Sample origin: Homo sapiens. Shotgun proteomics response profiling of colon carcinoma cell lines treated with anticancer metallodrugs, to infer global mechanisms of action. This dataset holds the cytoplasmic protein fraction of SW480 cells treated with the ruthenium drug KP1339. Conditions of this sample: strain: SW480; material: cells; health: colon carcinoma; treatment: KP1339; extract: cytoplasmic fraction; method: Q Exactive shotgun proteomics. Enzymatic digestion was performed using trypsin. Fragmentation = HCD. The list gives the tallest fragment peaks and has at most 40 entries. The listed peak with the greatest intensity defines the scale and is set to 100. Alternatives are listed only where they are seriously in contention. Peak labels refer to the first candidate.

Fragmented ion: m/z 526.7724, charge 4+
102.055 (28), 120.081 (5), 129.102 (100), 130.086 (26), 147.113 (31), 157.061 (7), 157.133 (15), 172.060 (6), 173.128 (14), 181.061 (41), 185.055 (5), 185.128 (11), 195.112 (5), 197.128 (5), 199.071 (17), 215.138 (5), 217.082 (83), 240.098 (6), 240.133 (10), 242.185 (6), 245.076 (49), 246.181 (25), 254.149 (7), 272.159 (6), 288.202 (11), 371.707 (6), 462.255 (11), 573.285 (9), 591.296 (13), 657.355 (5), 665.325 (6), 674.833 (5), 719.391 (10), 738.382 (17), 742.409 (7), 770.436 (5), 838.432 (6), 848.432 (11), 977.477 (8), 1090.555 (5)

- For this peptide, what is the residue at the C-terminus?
  K = lysine.

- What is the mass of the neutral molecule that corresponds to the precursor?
  2103.060 Da, found by subtracting 1.00728 from the m/z and multiplying the difference by 4.

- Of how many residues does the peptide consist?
  Number of residues: 18.

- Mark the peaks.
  [(147.113, "y1"), (246.181, "y2"), (462.255, "y4"), (591.296, "y5"), (719.391, "y6"), (848.432, "y7"), (977.477, "y8"), (1090.555, "y9"), (738.382, "y12(2+)"), (838.432, "y14(2+)"), (245.076, "b2"), (129.102, "y1-H2O"), (130.086, "y1-NH3"), (573.285, "y5-H2O"), (665.325, "y11-H2O(2+)"), (217.082, "a2"), (157.133, "int LA-CO"), (185.128, "int LA"), (242.185, "int LK"), (254.149, "int LAS-H2O"), (272.159, "int LAS"), (102.055, "imm. E")]

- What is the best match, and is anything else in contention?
  DELASLKEQLEEKESEVK
Conf.: 99%